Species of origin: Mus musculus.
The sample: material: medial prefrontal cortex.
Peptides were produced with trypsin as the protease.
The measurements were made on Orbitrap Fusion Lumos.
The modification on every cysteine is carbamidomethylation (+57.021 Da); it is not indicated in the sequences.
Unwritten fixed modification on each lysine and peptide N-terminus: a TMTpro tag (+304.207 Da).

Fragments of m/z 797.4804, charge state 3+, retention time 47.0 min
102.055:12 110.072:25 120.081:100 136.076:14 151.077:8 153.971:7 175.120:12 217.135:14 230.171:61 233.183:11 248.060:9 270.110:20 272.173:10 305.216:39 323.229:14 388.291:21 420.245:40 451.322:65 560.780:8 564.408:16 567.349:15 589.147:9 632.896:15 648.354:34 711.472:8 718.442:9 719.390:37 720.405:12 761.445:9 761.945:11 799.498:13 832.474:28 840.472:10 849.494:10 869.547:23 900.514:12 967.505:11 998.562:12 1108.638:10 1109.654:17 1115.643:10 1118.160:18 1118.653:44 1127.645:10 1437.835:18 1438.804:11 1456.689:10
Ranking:
  DVEALKQEASFLK | 99%
Chemical formula: C90[13C]21H183N19[15N]6O31; Calculated monoisotopic mass: 2389.4038 Da; Explained intensity: 49%; Bonds covered: 9 of 12; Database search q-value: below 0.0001; Protein match: Conserved oligomeric Golgi complex subunit 7 (Cog7, Q3UM29); Protein positions: 72-84; Taxon: Mus musculus; Order not shown by the fragments: V2-E3, Q7-E8, A9-S10
Explained peaks:
F immonium: 120.081
y1: 451.322
b1: 420.245
tag ion: 305.216
b4: 719.390
b3: 648.354
b5: 832.474
y5: 869.547
y2: 564.408
b6²⁺: 632.896
E immonium: 102.055
b8²⁺ iso1: 761.945
b10²⁺: 840.472
y7-H2O: 1108.638
b8²⁺: 761.445
y3: 711.472